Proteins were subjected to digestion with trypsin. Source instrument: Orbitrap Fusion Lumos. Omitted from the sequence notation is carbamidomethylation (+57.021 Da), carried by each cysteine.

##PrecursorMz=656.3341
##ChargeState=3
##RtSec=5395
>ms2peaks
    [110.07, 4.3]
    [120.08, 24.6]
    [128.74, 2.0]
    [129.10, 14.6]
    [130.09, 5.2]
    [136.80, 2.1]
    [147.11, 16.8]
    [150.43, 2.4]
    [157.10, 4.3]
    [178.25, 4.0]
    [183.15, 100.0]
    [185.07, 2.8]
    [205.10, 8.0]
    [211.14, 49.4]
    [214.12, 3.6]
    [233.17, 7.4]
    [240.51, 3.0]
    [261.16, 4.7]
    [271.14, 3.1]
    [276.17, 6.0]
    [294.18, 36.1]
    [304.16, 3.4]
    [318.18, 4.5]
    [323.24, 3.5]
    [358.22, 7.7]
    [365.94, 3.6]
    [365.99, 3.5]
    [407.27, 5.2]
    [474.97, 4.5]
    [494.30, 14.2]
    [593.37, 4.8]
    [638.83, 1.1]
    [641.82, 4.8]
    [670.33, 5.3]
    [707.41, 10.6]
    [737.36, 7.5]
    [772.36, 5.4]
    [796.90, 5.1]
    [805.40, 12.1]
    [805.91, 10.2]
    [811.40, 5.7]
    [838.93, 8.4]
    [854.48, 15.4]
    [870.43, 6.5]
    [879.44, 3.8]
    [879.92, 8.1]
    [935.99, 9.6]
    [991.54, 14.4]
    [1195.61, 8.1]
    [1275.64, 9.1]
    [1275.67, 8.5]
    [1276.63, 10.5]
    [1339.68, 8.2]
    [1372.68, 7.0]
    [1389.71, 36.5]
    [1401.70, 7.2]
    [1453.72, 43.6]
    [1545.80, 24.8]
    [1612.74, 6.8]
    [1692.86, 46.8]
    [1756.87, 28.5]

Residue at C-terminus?
Lysine, i.e. K.

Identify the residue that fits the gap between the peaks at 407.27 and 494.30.
A gap of 87.03 fits serine (S), residue mass 87.03.

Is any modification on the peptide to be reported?
Yes. Modification entry: oxidation on M10.

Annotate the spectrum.
147.11 y(1) +K
294.18 y(2) +F
407.27 y(3) +L
494.30 y(4) +S
593.37 y(5) +V
707.41 y(6) +N
854.48 y(7) +F
991.54 y(8) +H
1195.61 y(10) +GM[Oxidation]
641.82 y(11)^2 +S
1339.68 y(12) +G
670.33 y(12)^2
1453.72 y(13) +N
805.40 y(15)^2 +GV
1756.87 y(16) +F
211.14 b(2) +PL
358.22 b(3) +F
737.36 b(14)^2
129.10 y(1)-H2O
130.09 y(1)-NH3
276.17 y(2)-H2O
1692.86 y(16)-CH4SO
870.43 y(16)-NH3^2
772.36 b(15)-NH3^2
183.15 a(2)
157.10 internal-GV
205.10 internal-FG
214.12 internal-VN
233.17 internal-LF-CO
261.16 internal-LF
271.14 internal-GVN
318.18 internal-LFG
110.07 Imm-H
120.08 Imm-F

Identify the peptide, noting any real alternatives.
PLFGVNGSGM[Oxidation]HFNVSLFK (near certain, 99%)

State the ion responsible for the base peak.
m/z 183.15 is identified as a(2), representing the first 2 residues (PL), charge 1+, minus CO.